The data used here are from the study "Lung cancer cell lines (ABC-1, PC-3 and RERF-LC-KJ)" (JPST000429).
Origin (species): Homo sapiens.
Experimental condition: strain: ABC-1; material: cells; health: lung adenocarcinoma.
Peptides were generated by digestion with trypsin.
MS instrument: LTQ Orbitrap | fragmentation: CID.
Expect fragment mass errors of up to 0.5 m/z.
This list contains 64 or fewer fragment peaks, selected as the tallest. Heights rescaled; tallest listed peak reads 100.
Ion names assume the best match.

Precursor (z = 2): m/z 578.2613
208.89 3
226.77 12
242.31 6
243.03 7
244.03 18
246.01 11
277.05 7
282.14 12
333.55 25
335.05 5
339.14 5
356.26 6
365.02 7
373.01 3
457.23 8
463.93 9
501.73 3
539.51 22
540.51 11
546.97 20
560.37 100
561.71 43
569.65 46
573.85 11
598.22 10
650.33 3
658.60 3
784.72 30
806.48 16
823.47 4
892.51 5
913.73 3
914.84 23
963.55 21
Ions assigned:
246.01 → y2 +AR
598.22 → y5 +QHS
784.72 → y7 +AD
457.23 → y8++ +E
243.03 → b2 +NQ
823.47 → b7
569.65 → p-H2O++
First choice: NQEADQHSAR
Match probability: 95%
Molecular formula: C44H70N18O19
Cleavages seen: 5 of 9
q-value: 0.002
Organism: Homo sapiens
Precursor neutral mass: 1154.508 Da
Residues whose order the peaks leave open: N1-Q2, A4-D5, Q6-H7, A9-R10